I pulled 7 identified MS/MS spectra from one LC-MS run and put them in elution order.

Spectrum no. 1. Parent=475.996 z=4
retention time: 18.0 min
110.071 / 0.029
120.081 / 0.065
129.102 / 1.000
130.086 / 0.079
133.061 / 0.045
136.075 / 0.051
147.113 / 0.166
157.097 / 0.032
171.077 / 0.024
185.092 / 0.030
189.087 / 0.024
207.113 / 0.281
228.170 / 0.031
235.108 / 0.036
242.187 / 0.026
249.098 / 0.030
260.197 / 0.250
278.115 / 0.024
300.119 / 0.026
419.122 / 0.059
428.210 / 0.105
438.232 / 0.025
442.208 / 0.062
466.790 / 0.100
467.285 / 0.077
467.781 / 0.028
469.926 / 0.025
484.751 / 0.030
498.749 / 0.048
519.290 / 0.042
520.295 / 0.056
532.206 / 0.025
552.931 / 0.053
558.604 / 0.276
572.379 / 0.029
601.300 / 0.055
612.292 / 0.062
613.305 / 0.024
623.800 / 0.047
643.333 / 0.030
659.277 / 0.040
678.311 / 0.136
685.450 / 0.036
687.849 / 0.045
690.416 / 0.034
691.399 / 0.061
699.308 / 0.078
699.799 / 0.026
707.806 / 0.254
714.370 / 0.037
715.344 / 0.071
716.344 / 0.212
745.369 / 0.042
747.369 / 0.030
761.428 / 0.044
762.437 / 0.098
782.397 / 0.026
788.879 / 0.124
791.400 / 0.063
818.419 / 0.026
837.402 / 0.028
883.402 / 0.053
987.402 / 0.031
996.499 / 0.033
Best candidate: VKPSDKGFNHIC[+71.0371]EDLK
Estimated probability: 0.90
Peaks accounted for: y1 (147.11), y2 (260.20), y5 (678.31), y6 (791.40), y10 2+ (623.80), y11 2+ (687.85), y12 2+ (745.37), y13 2+ (788.88), y14 2+ (837.40), y14 3+ (558.60), y15 3+ (601.30), b2 (228.17), y1-H2O (129.10), y1-NH3 (130.09), y2-H2O (242.19), internal PSD (300.12), internal C[+71.0371]ED (419.12), internal IC[+71.0371]ED (532.21), immonium H (110.07), immonium F (120.08)

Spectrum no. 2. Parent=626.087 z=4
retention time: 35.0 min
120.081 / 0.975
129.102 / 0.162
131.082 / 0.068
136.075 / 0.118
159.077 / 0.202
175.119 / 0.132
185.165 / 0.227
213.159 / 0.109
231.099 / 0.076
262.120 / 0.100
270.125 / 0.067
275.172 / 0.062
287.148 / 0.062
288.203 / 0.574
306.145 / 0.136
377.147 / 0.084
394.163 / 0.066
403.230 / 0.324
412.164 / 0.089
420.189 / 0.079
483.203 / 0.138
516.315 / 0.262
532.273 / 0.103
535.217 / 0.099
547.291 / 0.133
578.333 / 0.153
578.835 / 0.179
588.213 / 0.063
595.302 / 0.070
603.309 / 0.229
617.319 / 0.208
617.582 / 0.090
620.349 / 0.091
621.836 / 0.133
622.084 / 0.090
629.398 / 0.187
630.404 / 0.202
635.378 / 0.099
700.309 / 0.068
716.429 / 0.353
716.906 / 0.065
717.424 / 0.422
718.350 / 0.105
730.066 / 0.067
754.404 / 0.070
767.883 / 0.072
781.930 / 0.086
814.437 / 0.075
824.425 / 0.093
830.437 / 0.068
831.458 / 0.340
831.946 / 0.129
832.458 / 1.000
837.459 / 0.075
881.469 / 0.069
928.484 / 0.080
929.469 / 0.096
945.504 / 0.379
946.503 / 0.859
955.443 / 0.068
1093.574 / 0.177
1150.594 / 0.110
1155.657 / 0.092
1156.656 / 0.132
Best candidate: QWNALKLLNEKGEFLNAEQGAK
Estimated probability: 0.90
Peaks accounted for: y3 (275.17), y4 (403.23), y5 (532.27), y6 (603.31), y8 (830.44), y14 2+ (767.88), y15 2+ (824.43), y1-H2O (129.10), b3-NH3 (412.16), b4-NH3 (483.20), b5-H2O (595.30), b7-NH3 (837.46), b13-NH3 2+ (754.40), a2 (287.15), prec-NH3 4+ (621.84), immonium F (120.08), prec-NH3 4+ M+1 (622.08)

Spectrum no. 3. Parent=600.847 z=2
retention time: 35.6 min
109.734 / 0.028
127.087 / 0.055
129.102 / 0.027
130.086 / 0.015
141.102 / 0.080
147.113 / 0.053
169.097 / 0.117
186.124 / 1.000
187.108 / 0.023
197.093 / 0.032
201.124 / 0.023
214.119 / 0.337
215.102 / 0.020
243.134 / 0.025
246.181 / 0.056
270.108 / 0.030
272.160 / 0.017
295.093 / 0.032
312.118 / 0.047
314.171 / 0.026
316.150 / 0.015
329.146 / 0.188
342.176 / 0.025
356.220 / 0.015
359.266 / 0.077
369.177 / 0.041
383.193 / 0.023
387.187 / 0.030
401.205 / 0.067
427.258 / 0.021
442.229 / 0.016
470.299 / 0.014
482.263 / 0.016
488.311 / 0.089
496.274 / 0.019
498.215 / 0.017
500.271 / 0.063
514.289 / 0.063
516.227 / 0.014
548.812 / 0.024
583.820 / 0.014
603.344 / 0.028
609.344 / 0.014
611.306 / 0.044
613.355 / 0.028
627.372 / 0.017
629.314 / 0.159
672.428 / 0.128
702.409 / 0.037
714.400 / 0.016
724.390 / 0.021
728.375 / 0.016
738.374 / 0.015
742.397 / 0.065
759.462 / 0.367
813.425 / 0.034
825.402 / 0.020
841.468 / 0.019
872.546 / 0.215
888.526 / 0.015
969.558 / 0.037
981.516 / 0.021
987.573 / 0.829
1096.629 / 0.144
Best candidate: NVDLSALEIVK
Estimated probability: 0.99
Peaks accounted for: y1 (147.11), y2 (246.18), y3 (359.27), y4 (488.31), y6 (672.43), y7 (759.46), y8 (872.55), y9 (987.57), b2 (214.12), b3 (329.15), b4 (442.23), y1-H2O (129.10), y1-NH3 (130.09), y4-H2O (470.30), y9-H2O (969.56), b2-NH3 (197.09), b3-NH3 (312.12), b8-NH3 (825.40), a2 (186.12), internal VD-CO (187.11), internal LS (201.12), internal VD (215.10), internal LE (243.13), internal LSA (272.16), internal ALE (314.17), internal DLS (316.15), internal LEI (356.22), internal DLSA (387.19), internal SALE (401.21), internal ALEI (427.26)

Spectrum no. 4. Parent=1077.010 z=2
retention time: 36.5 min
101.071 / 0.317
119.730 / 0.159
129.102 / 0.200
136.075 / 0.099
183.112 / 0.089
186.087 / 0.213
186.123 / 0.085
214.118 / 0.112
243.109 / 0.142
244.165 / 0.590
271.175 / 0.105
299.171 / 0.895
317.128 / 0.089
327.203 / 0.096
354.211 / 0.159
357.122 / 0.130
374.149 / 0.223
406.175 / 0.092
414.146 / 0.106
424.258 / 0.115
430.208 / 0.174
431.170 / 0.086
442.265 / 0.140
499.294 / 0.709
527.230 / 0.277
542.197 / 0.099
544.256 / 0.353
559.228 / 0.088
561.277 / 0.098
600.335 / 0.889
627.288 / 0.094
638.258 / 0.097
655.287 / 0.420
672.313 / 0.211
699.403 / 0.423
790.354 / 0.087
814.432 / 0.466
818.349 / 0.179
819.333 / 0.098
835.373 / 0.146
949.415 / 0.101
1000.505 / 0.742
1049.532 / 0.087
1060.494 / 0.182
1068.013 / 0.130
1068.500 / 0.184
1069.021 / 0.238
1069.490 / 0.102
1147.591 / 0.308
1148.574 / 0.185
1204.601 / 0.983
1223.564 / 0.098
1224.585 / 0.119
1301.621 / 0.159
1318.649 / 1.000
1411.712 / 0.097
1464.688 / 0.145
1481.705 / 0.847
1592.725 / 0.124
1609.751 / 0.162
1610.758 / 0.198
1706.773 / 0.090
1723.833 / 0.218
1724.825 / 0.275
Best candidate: IGQMNQYNGFWDVTGPTPK
Estimated probability: 0.99
Peaks accounted for: y2 (244.17), y4 (442.27), y5 (499.29), y6 (600.34), y7 (699.40), y8 (814.43), y9 (1000.51), y10 (1147.59), y11 (1204.60), y12 (1318.65), y13 (1481.71), y14 (1609.75), y15 (1723.83), b3 (299.17), b4 (430.21), b5 (544.26), b6 (672.31), b7 (835.37), b8 (949.42), y1-H2O (129.10), y3-H2O (327.20), y4-H2O (424.26), y12-NH3 (1301.62), y13-NH3 (1464.69), y14-NH3 (1592.73), y15-NH3 (1706.77), b5-NH3 (527.23), b6-NH3 (655.29), b7-NH3 (818.35), a3 (271.18), prec-H2O 2+ (1068.01), prec-NH3 2+ (1068.50), internal GQ (186.09), internal NQ (243.11), internal GQM (317.13), internal QMN (374.15), internal NQY (406.18), internal GQMN (431.17), immonium Q (101.07), immonium Y (136.08), y14 M+1 (1610.76), y15 M+1 (1724.83)

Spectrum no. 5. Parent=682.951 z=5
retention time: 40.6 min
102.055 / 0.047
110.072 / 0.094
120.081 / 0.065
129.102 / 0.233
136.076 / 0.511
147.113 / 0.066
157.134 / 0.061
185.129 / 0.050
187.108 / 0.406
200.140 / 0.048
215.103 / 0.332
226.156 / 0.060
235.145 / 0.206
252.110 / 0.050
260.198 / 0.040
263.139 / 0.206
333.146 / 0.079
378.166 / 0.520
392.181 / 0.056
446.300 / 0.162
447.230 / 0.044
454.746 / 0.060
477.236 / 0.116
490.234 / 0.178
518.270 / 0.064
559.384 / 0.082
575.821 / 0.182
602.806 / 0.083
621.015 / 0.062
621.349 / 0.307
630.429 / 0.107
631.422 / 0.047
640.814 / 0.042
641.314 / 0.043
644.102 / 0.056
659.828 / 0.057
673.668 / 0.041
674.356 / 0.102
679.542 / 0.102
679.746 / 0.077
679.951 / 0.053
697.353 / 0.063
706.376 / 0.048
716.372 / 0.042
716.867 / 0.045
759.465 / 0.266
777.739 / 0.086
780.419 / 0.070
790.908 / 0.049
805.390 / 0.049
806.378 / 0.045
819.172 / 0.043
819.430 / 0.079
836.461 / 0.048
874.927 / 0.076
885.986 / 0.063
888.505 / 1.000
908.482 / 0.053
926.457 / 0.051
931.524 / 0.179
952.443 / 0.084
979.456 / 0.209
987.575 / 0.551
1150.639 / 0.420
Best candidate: HNITEDELKEAISEIEKLNPKPGGSYAGNTR
Estimated probability: 0.90
Peaks accounted for: y4 (447.23), y5 (518.27), y10 (979.46), y10 2+ (490.23), y12 2+ (602.81), y13 2+ (659.83), y14 2+ (716.37), y15 2+ (780.42), y22 3+ (777.74), b2 (252.11), b8 (952.44), b11 2+ (640.81), b12 2+ (697.35), b14 2+ (805.39), b16 2+ (926.46), prec-NH3 5+ (679.54), immonium E (102.06), immonium H (110.07), immonium Y (136.08), b11 2+ M+1 (641.31), prec-NH3 5+ M+1 (679.75), prec-NH3 5+ M+2 (679.95), y14 2+ M+1 (716.87)

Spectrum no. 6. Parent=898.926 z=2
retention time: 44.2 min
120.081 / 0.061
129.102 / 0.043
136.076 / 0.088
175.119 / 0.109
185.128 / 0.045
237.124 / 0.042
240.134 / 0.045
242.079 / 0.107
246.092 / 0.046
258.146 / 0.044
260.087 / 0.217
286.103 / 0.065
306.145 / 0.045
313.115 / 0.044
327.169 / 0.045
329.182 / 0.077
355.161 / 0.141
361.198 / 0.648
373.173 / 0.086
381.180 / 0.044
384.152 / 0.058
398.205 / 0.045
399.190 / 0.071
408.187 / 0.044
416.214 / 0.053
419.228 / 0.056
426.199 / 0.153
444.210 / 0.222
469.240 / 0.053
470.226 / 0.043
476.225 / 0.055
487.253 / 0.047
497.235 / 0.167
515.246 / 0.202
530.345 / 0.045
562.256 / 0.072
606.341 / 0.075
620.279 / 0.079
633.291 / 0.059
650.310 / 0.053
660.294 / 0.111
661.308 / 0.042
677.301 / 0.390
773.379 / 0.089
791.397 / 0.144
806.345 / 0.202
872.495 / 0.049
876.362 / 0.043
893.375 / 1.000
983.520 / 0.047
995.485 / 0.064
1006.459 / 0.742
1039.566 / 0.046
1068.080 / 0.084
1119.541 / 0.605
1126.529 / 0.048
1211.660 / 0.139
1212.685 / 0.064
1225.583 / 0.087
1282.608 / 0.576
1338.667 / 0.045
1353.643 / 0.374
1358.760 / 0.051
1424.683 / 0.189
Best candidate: DGSLAAYLISEGGSDWR
Estimated probability: 0.99
Peaks accounted for: y1 (175.12), y2 (361.20), y3 (476.23), y5 (620.28), y6 (677.30), y7 (806.35), y8 (893.38), y9 (1006.46), y10 (1119.54), y11 (1282.61), y12 (1353.64), y13 (1424.68), b3 (260.09), b4 (373.17), b5 (444.21), b6 (515.25), b8 (791.40), y11-NH3 2+ (633.29), b3-H2O (242.08), b4-H2O (355.16), b5-H2O (426.20), b6-H2O (497.24), b7-H2O (660.29), b8-H2O (773.38), a5 (416.21), a6 (487.25), internal LA (185.13), internal GSL-H2O (240.13), internal GSL (258.15), internal AAY (306.15), internal GSLA (329.18), internal LAAY (419.23), immonium Y (136.08)

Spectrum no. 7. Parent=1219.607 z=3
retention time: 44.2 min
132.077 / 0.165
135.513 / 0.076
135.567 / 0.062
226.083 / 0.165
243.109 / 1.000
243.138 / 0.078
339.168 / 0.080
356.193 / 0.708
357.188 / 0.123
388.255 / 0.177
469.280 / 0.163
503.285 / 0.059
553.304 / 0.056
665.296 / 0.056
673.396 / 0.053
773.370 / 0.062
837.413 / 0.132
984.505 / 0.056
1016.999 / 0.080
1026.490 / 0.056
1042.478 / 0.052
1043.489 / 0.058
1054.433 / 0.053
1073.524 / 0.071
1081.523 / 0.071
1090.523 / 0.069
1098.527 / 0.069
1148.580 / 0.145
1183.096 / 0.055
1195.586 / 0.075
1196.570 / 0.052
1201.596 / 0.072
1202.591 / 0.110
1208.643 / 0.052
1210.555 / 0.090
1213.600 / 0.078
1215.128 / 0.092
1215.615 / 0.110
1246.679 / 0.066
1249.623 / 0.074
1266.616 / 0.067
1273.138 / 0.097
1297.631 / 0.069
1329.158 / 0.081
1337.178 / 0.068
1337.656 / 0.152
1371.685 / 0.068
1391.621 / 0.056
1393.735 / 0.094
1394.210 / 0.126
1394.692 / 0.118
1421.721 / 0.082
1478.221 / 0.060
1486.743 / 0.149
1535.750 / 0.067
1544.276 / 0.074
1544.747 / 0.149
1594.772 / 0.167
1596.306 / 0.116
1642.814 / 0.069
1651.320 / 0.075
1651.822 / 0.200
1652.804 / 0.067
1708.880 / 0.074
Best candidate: NQILTDGEIEDGLILTC[+71.0371]QAHATTPTLKVDFDDV
Estimated probability: 0.90
Peaks accounted for: y7 (837.41), y10 (1148.58), y11 (1249.62), y13 (1421.72), y18 2+ (1017.00), y19 2+ (1073.52), y22 2+ (1215.13), y24 2+ (1337.18), y27 2+ (1486.74), y29 2+ (1594.77), y30 2+ (1651.32), b2 (243.11), b3 (356.19), b4 (469.28), b9 (984.51), y27-NH3 2+ (1478.22), y28-NH3 2+ (1535.75), y30-NH3 2+ (1642.81), b2-NH3 (226.08), b3-NH3 (339.17), b5-NH3 (553.30), b11-H2O (1210.56), b16-NH3 (1708.88), b22-H2O 2+ (1195.59), prec-H2O 3+ (1213.60), y30 2+ M+1 (1651.82)

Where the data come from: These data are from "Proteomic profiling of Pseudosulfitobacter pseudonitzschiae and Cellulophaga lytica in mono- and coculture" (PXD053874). Species listed for the study: Cellulophaga lytica and Pseudosulfitobacter pseudonitzschiae. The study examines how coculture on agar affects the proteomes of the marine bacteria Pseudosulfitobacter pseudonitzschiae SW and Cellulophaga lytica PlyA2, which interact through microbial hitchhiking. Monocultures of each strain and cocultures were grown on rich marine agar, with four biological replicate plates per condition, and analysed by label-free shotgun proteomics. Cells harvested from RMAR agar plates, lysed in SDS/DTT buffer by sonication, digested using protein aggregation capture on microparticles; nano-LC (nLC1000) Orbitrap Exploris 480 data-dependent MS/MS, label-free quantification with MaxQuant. The sample: material: cells from agar colonies; medium: RMAR agar (1.2% agar). The protein sample was treated with trypsin for digestion. Measured on Orbitrap Exploris 480 (HCD).